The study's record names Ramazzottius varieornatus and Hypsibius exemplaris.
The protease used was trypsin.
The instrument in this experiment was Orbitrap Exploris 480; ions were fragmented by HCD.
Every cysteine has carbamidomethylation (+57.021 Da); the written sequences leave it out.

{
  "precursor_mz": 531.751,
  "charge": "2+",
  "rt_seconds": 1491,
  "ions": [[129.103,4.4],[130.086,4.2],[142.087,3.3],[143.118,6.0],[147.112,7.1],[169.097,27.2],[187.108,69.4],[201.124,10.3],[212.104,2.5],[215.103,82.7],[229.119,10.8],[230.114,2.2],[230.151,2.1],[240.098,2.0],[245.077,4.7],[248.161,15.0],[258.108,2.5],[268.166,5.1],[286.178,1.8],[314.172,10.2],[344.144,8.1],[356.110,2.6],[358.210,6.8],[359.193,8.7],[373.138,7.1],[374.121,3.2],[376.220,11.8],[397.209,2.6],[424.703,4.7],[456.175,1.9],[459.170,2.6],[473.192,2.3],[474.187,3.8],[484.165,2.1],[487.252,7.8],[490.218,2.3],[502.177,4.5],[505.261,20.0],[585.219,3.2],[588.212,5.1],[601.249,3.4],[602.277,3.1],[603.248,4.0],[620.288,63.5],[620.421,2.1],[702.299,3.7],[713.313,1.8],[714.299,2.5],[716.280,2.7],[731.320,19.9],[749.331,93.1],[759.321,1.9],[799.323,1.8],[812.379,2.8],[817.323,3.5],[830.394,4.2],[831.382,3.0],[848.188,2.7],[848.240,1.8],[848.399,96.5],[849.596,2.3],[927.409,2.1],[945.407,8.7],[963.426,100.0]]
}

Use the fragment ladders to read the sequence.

The precursor's neutral mass is 1061.487 Da, given m/z 531.751 and charge 2+.

y ions, from the C-terminus, starting at water plus a proton (19.018):
y1 147.112: +128.094 = K
y2 248.161: +101.049 = T
y3 376.220: +128.059 = Q
y4 505.261: +129.041 = E
y5 620.288: +115.027 = D
y6 749.331: +129.043 = E
y7 848.399: +99.068 = V
y8 963.426: +115.027 = D
From the last y ion up to MH+: 99.07 = V

The b ions, taken from the N-terminus, build up from a proton (1.007):
b2 215.103: +214.096 = possibly D + V
b3 314.172: +99.069 = V

The spectrum matches VDVEDEQTK, whose calculated mass is 1061.488 Da.

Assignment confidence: 99%
Fragment assignments:
963.426,y8
848.399,y7
749.331,y6
215.103,b2
187.108,a2
620.288,y5
505.261,y4
731.320,y6-H2O
248.161,y2
376.220,y3
229.119,internal VE
201.124,internal VE-CO
314.172,b3
359.193,y3-NH3
344.144,internal DVE
487.252,y4-H2O
373.138,internal DEQ
147.112,y1
358.210,y3-H2O
245.077,internal ED
424.703,y7^2
502.177,internal EDEQ
129.103,y1-H2O
130.086,y1-NH3
830.394,y7-H2O
374.121,internal EDE
602.277,y5-H2O
356.110,internal EDE-H2O
459.170,internal DVED
258.108,internal EQ
212.104,internal QT-H2O
230.114,internal QT
230.151,y2-H2O
240.098,internal EQ-H2O
286.178,a3